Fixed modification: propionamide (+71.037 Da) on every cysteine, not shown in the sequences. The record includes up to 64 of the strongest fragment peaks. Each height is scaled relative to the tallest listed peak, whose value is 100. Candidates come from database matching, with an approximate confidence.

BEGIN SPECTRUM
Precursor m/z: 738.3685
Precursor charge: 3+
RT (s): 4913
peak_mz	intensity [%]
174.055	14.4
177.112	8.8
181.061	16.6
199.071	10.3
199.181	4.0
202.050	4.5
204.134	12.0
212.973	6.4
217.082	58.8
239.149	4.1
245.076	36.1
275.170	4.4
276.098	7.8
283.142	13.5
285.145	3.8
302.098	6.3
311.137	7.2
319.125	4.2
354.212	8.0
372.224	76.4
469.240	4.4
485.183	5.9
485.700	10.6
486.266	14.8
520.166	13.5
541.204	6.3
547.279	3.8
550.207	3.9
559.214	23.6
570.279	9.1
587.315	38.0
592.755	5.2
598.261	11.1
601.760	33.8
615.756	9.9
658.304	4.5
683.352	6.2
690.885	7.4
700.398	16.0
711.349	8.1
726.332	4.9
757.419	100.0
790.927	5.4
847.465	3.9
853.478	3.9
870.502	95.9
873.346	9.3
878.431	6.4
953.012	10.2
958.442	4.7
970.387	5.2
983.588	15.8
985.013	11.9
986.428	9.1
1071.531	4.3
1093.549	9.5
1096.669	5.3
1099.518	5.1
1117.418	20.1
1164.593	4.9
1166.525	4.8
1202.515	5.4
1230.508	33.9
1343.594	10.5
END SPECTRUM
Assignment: DEGW[Dioxidation]LAEHM[Oxidation]LILGITNPAGK
Certainty: strong
Mods: dioxidation on W4 and oxidation on M9; Intensity explained: 73%; Bond coverage: 16 of 19; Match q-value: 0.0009; Source protein: Phosphoenolpyruvate carboxykinase [GTP], mitochondrial (PCK2, F1MDS3); Protein positions: 275-294; Measured neutral mass: 2212.084 Da
Assignments: 204.13 [y2], 217.08 [a2], 245.08 [b2], 275.17 [y3], 276.10 [internal GW[Dioxidation]], 302.10 [b3], 354.21 [y4-H2O], 372.22 [y4], 469.24 [y5-NH3], 485.18 [internal AEHM[Oxidation]], 485.70 [b8^2], 486.27 [y5], 520.17 [b4], 550.21 [b9-H2O^2], 559.21 [b9^2], 587.32 [y6], 615.76 [b10^2], 690.89 [y13^2], 700.40 [y7], 757.42 [y8], 790.93 [y15^2], 847.47 [y16^2], 853.48 [y9-NH3], 870.50 [y9], 953.01 [y18-CH4SO^2], 970.39 [b8], 983.59 [y10], 985.01 [y18^2], 1096.67 [y11], 1117.42 [b9], 1202.52 [a10], 1230.51 [b10], 1343.59 [b11]

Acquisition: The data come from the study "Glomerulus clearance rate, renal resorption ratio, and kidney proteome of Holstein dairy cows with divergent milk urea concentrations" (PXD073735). Organism(s): Bos taurus. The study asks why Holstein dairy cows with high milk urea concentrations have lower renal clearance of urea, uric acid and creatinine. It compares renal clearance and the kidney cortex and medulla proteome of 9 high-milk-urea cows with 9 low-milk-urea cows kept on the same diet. Sample conditions: strain: German Holstein; material: kidney cortex and medulla; medium: total mixed ration, 15% crude protein. The peptides result from digestion with trypsin. What were the spectra measured on? Q Exactive HF.